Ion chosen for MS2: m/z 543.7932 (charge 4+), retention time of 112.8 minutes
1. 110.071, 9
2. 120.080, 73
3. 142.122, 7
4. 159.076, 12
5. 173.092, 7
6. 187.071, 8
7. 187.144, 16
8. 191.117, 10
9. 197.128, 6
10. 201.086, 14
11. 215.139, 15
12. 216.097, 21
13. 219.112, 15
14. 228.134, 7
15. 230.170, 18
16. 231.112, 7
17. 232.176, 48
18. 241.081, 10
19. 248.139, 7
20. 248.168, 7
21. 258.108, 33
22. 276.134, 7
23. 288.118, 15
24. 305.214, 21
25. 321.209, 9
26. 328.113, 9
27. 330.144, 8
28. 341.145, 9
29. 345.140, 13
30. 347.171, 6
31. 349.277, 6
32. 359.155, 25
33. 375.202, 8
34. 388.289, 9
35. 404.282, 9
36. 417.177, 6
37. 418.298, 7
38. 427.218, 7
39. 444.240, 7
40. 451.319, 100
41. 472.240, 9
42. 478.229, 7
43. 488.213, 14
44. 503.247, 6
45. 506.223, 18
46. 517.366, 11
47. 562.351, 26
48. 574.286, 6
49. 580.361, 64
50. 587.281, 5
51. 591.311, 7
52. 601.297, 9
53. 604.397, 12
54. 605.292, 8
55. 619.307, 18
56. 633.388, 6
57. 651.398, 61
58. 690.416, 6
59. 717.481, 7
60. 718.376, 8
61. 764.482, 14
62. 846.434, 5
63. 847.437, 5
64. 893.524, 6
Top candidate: ITGEAFVQFASQELAEK(tmtpro)
Posterior probability: 0.99
Other contenders: none found
Mods: a TMTpro tag on K17; Molecular formula: C92[13C]7H155N21[15N]2O31; Calculated monoisotopic mass: 2171.1435 Da; Error: +0.1 ppm; Intensity explained: 70%; Cleavages seen: 10 of 16; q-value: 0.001; Protein match: Heterogeneous nuclear ribonucleoprotein F (Hnrnpf, Q9Z2X1); Position in protein: 151-167; Species: Mus musculus; Residues whose order the peaks leave open: I1-T2, G3-A5, F9-Q12
Annotation: 451.319 (y1) | 580.361 (y2) | 651.398 (y3) | 764.482 (y4) | 893.524 (y5) | 215.139 (b2) | 472.240 (b5) | 619.307 (b6) | 718.376 (b7) | 846.434 (b8) | 562.351 (y2-18) | 633.388 (y3-18) | 197.128 (b2-18) | 601.297 (b6-18) | 187.144 (a2) | 591.311 (a6) | 159.076 (internal TG) | 173.092 (internal EA-28) | 187.071 (internal GE) | 191.117 (internal AF-28) | 201.086 (internal EA) | 216.097 (internal SQ) | 219.112 (internal AF) | 228.134 (internal VQ) | 248.139 (internal QF-28) | 258.108 (internal QE) | 276.134 (internal QF) | 288.118 (internal TGE) | 345.140 (internal SQE) | 347.171 (internal QFA) | 359.155 (internal TGEA) | 375.202 (internal FVQ) | 120.080 (imm. F) | 305.214 (tag ion) | 847.437 (b8 iso1)

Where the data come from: Biological source: Mus musculus. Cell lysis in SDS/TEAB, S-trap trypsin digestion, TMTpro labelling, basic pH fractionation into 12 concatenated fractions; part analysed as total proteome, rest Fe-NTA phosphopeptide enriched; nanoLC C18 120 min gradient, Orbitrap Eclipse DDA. Sample conditions: material: chondrocytes; extract: total protein (unenriched); fraction: 11. Proteolysis: trypsin.